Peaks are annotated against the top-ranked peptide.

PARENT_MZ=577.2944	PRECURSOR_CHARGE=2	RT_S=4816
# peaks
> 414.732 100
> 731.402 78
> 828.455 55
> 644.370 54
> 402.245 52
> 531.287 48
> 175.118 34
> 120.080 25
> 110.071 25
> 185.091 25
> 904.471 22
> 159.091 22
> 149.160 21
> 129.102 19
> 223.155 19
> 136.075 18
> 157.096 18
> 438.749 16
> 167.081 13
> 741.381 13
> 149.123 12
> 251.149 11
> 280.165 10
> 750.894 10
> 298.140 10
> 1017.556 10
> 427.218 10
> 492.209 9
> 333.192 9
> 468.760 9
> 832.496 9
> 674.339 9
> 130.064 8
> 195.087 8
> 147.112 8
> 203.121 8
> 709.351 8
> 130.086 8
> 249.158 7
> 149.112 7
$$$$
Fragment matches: y1 (175.118); y4 (402.245); y5 (531.287); y6 (644.370); y7 (731.402); y8 (828.455); y8^2+ (414.732); b5-H2O (492.209); a3 (298.140); internal PS-CO (157.096); internal PS-H2O (167.081); internal PS (185.091); internal PSLE (427.218)
Best candidate: [Gln->pyro-Glu]-QDVPSLEGAVR 99%
Mods: cyclisation to pyroglutamate on the N-terminus
Calculated monoisotopic mass: 1152.5775 Da
Error: -2.8 ppm
Bond coverage: 6 of 10
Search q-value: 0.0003
Precursor neutral mass: 1152.574 Da
Residues whose order the peaks leave open: Q1-V3, G8-V10

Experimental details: Organism of origin: Homo sapiens. Sample details: material: retinal pigment epithelium, organelle-enriched fraction; clinical group: early AMD (Minnesota Grading System stage 2). The sample was digested using trypsin. Measurements were performed with Orbitrap Fusion Lumos as the instrument.